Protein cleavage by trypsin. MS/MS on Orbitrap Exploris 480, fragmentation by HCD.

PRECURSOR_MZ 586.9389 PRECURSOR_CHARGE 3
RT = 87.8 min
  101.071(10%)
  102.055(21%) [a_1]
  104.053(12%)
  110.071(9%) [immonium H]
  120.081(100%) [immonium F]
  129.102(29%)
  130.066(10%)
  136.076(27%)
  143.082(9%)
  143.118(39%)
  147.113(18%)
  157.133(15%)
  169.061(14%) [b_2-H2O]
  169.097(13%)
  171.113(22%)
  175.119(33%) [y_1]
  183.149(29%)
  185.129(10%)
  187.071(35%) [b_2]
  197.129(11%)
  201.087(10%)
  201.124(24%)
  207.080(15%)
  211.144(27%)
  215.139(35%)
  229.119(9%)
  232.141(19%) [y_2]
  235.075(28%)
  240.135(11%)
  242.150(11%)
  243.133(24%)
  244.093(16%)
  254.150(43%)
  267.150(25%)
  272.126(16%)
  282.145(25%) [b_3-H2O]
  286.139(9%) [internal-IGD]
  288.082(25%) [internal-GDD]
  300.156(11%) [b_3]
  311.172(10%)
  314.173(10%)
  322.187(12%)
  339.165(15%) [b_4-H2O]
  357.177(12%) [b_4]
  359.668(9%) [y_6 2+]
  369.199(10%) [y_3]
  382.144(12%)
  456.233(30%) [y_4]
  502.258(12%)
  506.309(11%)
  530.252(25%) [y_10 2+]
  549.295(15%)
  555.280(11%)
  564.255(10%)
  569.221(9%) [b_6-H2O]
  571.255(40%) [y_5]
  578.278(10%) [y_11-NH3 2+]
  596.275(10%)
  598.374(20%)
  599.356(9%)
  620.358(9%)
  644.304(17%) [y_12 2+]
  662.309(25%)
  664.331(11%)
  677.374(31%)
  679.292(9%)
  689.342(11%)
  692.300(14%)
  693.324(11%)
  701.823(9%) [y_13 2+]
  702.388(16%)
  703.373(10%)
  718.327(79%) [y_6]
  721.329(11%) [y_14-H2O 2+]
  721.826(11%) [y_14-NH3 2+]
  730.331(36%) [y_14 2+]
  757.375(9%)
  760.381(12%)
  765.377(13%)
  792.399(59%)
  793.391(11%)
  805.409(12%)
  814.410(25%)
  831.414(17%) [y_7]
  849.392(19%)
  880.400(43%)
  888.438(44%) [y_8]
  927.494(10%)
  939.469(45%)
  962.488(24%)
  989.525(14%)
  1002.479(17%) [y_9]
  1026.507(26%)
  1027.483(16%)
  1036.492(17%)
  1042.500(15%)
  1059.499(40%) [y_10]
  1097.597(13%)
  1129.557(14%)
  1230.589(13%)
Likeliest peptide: EGIGDDLGNGLFDSHGR (99%)
Modified residues: none
Elemental formula: C73H111N23O28
Mass error: -1.1 ppm
Share of listed intensity explained: 37%
Backbone bonds with an ion: 14 of 16
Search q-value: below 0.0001
Measured neutral mass: 1757.795 Da